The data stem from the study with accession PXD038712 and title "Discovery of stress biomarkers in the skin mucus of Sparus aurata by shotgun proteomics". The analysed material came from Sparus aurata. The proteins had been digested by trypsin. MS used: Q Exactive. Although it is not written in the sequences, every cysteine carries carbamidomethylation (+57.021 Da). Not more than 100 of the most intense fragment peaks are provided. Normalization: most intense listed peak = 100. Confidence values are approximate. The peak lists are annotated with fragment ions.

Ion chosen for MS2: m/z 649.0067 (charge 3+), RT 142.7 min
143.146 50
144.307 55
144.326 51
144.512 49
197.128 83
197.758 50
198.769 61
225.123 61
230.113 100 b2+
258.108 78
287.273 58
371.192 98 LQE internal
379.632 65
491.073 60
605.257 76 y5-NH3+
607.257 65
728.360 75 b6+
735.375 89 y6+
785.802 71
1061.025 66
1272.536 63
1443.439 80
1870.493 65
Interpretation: TQQLQELQQIIQEMSK - 0.60; another sequence or form - 0.40
Observed mass: 1943.998 Da